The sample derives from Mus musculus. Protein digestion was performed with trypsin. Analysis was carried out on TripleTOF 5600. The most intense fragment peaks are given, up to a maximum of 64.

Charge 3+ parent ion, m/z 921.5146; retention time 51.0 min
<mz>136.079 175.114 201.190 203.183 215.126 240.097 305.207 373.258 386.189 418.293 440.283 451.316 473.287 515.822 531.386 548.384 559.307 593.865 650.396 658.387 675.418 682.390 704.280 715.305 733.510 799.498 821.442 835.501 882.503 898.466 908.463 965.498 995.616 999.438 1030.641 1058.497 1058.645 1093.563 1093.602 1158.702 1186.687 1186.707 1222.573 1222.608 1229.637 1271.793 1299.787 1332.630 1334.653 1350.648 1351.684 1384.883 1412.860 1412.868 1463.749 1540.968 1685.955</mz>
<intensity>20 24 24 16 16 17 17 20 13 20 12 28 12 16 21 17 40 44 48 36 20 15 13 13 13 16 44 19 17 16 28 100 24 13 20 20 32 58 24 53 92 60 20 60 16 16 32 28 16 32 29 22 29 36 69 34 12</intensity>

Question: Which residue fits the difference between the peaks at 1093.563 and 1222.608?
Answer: The match is glutamate (E): gap 129.045, residue mass 129.043.

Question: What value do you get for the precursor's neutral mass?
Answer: 2761.522 Da, from (m/z − 1.00728) × 3.

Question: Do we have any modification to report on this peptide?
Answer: Yes. Modification(s): an iTRAQ 8-plex tag on the N-terminus.

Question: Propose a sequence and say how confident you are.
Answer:
  [iTRAQ8plex]-LLREELQLLQEQGSYVGEVVR, 99%

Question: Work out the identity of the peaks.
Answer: 373.258 [y3] | 418.293 [b1] | 473.287 [b5++] | 531.386 [b2] | 593.865 [b7++] | 650.396 [b8++] | 658.387 [y6] | 799.498 [b4-NH3] | 821.442 [y7] | 835.501 [b11++] | 965.498 [y9] | 1058.645 [b6] | 1093.563 [y10] | 1093.602 [b16-H2O++] | 1186.707 [b7] | 1222.608 [y11] | 1271.793 [a8] | 1299.787 [b8] | 1332.630 [y12-H2O] | 1350.648 [y12] | 1384.883 [a9] | 1412.868 [b9] | 1463.749 [y13]

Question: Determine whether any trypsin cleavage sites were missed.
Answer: No cut occurred after R3, so the count is 1.

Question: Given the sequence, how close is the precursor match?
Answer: The expected m/z is 921.5166, making the error -2.2 ppm.

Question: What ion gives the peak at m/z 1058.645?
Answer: The peak at m/z 1058.645 is assigned to b6, which represents the first 6 residues (LLREEL), charge 1+.